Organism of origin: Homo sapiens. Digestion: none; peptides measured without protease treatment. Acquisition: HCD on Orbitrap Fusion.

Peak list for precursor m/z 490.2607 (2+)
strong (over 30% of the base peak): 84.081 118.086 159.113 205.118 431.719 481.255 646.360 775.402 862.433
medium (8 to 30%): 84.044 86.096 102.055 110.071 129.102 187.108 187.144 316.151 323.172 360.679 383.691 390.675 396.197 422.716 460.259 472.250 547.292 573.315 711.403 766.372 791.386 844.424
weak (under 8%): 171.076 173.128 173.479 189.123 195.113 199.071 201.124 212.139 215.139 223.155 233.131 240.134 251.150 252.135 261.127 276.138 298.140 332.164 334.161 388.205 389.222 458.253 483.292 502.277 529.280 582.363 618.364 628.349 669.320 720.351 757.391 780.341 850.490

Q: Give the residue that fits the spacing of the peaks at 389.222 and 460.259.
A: Delta = 71.037; match: alanine (A) (residue mass 71.037).

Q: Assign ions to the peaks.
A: 84.04 = imm(E-H2O); 84.08 = imm(K-NH3); 86.10 = imm(L/I); 102.06 = imm(E); 118.09 = y_1; 187.11 = y_2-H2O; 205.12 = y_2; 212.14 = b_2-CH4SO; 233.13 = M[Oxidation]L-CO internal; 261.13 = M[Oxidation]L internal; 276.14 = b_2; 316.15 = y_3-H2O; 332.16 = M[Oxidation]LA internal; 334.16 = y_3; 388.21 = b_7++; 389.22 = b_3; 422.72 = b_8-H2O++; 431.72 = b_8++; 460.26 = b_4; 481.26 = precursor-H2O++; 483.29 = b_5-CH4SO; 529.28 = b_5-H2O; 547.29 = b_5; 582.36 = b_6-CH4SO; 618.36 = a_6; 628.35 = b_6-H2O; 646.36 = b_6; 711.40 = b_7-CH4SO; 757.39 = b_7-H2O; 775.40 = b_7; 844.42 = b_8-H2O; 862.43 = b_8

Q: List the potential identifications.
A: KM[Oxidation]LASVESV
Reliability: firm, 99%
Other candidates: none

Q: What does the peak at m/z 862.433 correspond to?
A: The peak at m/z 862.433 comes from b_8, that is, the first 8 residues (KMLASVES), charge 1+.

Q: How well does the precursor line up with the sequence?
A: The calculated m/z equals 490.2601; accordingly, the error equals +1.3 ppm.